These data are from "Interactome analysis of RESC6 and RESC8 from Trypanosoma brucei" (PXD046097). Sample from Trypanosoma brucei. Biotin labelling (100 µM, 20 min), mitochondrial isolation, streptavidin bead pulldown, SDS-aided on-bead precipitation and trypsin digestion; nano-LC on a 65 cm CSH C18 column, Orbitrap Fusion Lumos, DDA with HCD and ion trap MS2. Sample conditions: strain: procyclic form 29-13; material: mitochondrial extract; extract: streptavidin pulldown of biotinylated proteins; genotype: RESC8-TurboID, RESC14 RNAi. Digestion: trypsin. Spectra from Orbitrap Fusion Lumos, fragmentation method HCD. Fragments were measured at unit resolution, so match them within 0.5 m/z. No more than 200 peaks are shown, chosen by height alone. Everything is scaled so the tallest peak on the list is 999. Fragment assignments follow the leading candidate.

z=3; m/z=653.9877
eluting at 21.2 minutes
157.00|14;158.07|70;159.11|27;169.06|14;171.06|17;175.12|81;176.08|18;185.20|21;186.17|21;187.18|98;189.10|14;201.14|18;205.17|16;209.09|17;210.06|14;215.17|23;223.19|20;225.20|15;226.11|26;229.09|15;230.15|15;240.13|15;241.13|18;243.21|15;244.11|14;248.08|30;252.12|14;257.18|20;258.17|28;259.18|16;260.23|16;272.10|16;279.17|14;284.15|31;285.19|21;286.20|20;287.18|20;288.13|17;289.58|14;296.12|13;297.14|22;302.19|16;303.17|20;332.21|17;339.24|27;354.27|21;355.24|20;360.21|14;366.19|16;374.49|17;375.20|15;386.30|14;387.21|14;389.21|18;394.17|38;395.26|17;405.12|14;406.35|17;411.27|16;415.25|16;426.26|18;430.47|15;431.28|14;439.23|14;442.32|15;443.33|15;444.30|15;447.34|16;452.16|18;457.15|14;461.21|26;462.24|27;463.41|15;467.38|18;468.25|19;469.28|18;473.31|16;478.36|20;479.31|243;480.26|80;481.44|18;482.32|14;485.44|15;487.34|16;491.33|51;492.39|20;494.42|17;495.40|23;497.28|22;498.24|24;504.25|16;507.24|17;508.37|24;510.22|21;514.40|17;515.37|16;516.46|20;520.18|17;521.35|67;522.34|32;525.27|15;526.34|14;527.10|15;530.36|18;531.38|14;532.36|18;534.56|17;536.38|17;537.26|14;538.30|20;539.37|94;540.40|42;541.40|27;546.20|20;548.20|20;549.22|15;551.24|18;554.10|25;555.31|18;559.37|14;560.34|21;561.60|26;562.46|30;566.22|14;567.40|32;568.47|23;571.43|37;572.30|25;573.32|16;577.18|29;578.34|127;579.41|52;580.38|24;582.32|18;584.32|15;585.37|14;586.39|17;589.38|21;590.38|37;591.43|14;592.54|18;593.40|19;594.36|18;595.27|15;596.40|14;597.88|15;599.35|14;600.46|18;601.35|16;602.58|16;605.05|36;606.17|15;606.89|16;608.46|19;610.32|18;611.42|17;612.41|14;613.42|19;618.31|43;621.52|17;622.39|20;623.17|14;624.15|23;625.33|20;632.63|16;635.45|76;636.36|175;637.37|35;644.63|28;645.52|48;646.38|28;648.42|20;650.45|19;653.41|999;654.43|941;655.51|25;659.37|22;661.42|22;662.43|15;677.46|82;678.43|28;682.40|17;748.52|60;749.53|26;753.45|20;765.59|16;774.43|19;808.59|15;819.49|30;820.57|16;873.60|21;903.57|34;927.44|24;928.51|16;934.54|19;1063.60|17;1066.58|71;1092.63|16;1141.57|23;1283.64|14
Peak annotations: 175.12 = y1; 187.18 = a2; 215.17 = b2; 284.15 = b3-H2O; 302.19 = b3; 303.17 = y2; 339.24 = y6²⁺; 386.30 = y3-H2O; 473.31 = y4-H2O; 491.33 = y4; 492.39 = y4 isotope; 560.34 = y5-H2O; 562.46 = b11-H2O²⁺; 571.43 = b11²⁺; 578.34 = y5; 579.41 = y5 isotope; 659.37 = y6-H2O; 677.46 = y6; 678.43 = y6 isotope; 682.40 = b6; 748.52 = y7; 749.53 = y7 isotope; 753.45 = b7; 819.49 = y8; 820.57 = y8 isotope; 873.60 = y17²⁺; 934.54 = y9; 1092.63 = y11; 1141.57 = b11; 1283.64 = b13
Top candidate: TISEHNAN[Deamidated]GTDAAVSSTKR
Conf.: fairly confident
Modified residues: deamidation on N8 | Matched intensity: 15% | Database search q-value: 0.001 | Species: Trypanosoma brucei | Observed mass: 1958.941 Da